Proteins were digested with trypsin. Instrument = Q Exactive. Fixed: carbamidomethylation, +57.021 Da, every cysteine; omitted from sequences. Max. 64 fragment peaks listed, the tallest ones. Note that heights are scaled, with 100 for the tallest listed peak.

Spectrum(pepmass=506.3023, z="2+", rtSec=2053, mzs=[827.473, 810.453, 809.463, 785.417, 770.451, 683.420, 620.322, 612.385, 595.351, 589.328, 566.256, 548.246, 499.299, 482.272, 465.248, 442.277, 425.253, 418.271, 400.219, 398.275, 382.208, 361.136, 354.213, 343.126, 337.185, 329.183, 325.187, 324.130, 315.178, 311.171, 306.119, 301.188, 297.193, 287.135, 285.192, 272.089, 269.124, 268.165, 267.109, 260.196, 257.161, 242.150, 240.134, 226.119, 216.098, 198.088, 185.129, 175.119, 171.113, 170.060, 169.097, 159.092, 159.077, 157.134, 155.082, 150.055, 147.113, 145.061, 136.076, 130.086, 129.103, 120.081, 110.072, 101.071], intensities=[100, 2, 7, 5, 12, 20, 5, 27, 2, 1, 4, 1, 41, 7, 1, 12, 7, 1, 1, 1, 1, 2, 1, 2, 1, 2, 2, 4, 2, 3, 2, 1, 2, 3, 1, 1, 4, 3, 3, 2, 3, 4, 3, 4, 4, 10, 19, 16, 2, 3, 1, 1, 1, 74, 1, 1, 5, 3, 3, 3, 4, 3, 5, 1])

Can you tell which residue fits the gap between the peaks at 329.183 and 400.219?
Here the gap is 71.036, a match for alanine (A) with its residue mass of 71.037.

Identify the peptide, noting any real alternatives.
AIGSALGPAVR [99%]

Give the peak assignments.
175.12  y_1
442.28  y_4
499.30  y_5
612.39  y_6
683.42  y_7
770.45  y_8
827.47  y_9
185.13  b_2
242.15  b_3
329.18  b_4
400.22  b_5
257.16  y_2-NH3
425.25  y_4-NH3
482.27  y_5-NH3
595.35  y_6-NH3
809.46  y_9-H2O
810.45  y_9-NH3
311.17  b_4-H2O
382.21  b_5-H2O
157.13  a_2
301.19  a_4
145.06  GS internal
155.08  GP internal
159.08  SA internal
169.10  PA internal
171.11  IG internal
198.09  GSA-H2O internal
216.10  GSA internal
226.12  GPA internal
268.17  LGP internal
325.19  GPAV internal